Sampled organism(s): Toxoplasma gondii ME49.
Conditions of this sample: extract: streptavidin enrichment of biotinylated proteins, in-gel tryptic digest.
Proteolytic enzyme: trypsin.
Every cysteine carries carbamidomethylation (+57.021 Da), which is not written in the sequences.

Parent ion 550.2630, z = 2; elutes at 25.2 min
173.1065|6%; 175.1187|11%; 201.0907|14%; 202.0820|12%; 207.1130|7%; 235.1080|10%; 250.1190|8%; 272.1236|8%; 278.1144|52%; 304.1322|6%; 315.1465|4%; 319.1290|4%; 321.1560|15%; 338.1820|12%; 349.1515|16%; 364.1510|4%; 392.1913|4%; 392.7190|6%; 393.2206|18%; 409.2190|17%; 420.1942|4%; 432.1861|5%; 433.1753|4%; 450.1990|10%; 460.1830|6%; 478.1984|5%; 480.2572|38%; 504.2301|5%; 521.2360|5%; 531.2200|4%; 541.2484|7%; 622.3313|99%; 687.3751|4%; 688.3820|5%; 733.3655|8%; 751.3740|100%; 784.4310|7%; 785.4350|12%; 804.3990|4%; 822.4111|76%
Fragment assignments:
| m/z | ion |
|---|---|
| 175.1187 | y1 |
| 207.1130 | YA-CO internal |
| 235.1080 | YA internal |
| 250.1190 | a3 |
| 272.1236 | AEA internal |
| 278.1144 | b3 |
| 321.1560 | y2-NH3 |
| 338.1820 | y2 |
| 349.1515 | b4 |
| 364.1510 | YAE internal |
| 392.1913 | y3-NH3 |
| 409.2190 | y3 |
| 450.1990 | a5 |
| 460.1830 | b5-H2O |
| 478.1984 | b5 |
| 480.2572 | y4 |
| 531.2200 | b6-H2O |
| 622.3313 | y6 |
| 733.3655 | y7-H2O |
| 751.3740 | y7 |
| 804.3990 | y8-H2O |
| 822.4111 | y8 |
ID: GGYAEAAAAYR - 99%
Mods: none; Precursor error: +1.8 ppm; Intensity explained: 80%; Cleavages seen: 7 of 10; Order not shown by the fragments: G1-Y3